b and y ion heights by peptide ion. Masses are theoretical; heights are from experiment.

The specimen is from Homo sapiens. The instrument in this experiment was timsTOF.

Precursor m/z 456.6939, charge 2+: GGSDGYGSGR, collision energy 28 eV
(319.17,51) [y3] (376.19,96) [y4] (539.26,74) [y5]
(596.28,88) [y6] (711.31,100) [y7] (798.34,32) [y8]
(855.36,9) [y9]

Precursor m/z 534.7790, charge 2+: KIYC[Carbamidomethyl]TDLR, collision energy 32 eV
(288.20,21) [y2] (403.23,42) [y3] (405.25,20) [b3]
(504.28,29) [y4] (664.31,23) [y5] (666.33,17) [b5]
(781.35,40) [b6] (827.37,100) [y6] (940.46,52) [y7]

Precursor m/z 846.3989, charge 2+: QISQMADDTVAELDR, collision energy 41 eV
(290.15,54) [y2] (329.18,92) [b3] (403.23,63) [y3]
(457.24,49) [b4] (532.27,34) [y4] (588.28,52) [b5]
(603.31,69) [y5] (659.32,53) [b6] (702.38,38) [y6]
(803.43,42) [y7] (889.37,55) [b8] (918.45,56) [y8]
(1033.48,100) [y9] (1104.52,71) [y10] (1235.56,83) [y11]
(1363.62,40) [y12] (1450.65,19) [y13]

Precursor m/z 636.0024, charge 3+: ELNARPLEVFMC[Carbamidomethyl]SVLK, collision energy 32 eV
(359.27,42) [y3] (369.19,14) [y6 2+] (442.72,56) [y7 2+]
(446.30,46) [y4] (462.25,76) [b8 2+] (511.79,73) [b9 2+]
(584.32,38) [b5] (585.32,64) [b10 2+] (606.33,59) [y5]
(650.84,26) [b11 2+] (681.37,33) [b6] (737.37,62) [y6]
(739.90,61) [y12 2+] (775.42,100) [y13 2+] (794.45,45) [b7]
(832.44,59) [y14 2+] (884.44,61) [y7] (888.98,49) [y15 2+]
(923.49,28) [b8] (983.51,45) [y8] (1022.56,41) [b9]
(1112.55,16) [y9] (1169.63,15) [b10]

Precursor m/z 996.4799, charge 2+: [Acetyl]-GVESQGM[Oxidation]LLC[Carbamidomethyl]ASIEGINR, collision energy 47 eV
(289.16,50) [y2] (459.27,38) [y4] (588.31,100) [y5]
(701.39,10) [y6] (859.46,67) [y8] (1019.49,65) [y9]
(1132.58,10) [y10] (1245.66,51) [y11]

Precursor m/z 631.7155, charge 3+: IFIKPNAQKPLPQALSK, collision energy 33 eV
(261.16,33) [b2] (322.19,35) [y6 2+] (347.23,28) [y3]
(392.74,66) [b7 2+] (418.27,45) [y4] (427.26,34) [y8 2+]
(546.32,38) [y5] (569.34,46) [b10 2+] (625.88,29) [b11 2+]
(643.38,100) [y6] (696.40,40) [y13 2+] (756.46,35) [y7]
(760.45,35) [y14 2+] (784.47,33) [b7] (816.99,44) [y15 2+]
(830.50,34) [b15 2+] (853.51,51) [y8] (874.02,21) [b16 2+]
(890.53,54) [y16 2+] (912.53,12) [b8] (981.61,11) [y9]
(1040.63,33) [b9] (1137.68,18) [b10] (1180.70,32) [y11]

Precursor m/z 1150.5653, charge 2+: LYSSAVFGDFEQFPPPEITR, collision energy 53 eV
(276.17,82) [y2] (522.26,58) [b5] (615.35,68) [y5]
(712.40,55) [y6] (768.39,62) [b7] (809.45,100) [y7]
(940.44,50) [b9] (1087.51,54) [b10] (1216.55,50) [b11]

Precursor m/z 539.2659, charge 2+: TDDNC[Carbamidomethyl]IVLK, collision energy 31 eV
(260.20,59) [y2] (332.11,76) [b3] (359.27,58) [y3]
(472.35,70) [y4] (606.18,24) [b5] (632.38,50) [y5]
(719.27,73) [b6] (746.42,51) [y6] (861.45,100) [y7]
(976.48,25) [y8]

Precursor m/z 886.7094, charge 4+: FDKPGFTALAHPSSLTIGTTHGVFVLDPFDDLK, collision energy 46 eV
(391.20,72) [b3] (545.27,43) [b5] (734.37,52) [y6]
(835.93,100) [b16 2+] (849.40,35) [y7] (962.48,11) [y8]
(1044.55,47) [y19 2+] (1048.55,16) [b10] (1090.56,43) [b21 2+]

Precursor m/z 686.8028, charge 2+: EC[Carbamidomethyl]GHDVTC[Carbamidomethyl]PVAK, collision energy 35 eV
(414.27,47) [y4] (484.16,45) [b4] (574.30,47) [y5]
(599.19,42) [b5] (675.35,34) [y6] (698.26,66) [b6]
(774.42,77) [y7] (799.30,82) [b7] (889.44,35) [y8]
(959.33,47) [b8] (1026.50,54) [y9] (1083.53,7) [y10]
(1155.46,100) [b10] (1226.49,37) [b11]

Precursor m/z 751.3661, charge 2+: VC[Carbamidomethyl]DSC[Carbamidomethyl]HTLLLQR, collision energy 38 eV
(303.18,54) [y2] (375.13,56) [b3] (416.26,30) [y3]
(462.17,100) [b4] (529.35,71) [y4] (622.20,35) [b5]
(642.43,59) [y5] (743.48,90) [y6] (860.30,54) [b7]
(880.54,46) [y7] (1040.57,67) [y8] (1127.60,52) [y9]
(1242.63,52) [y10]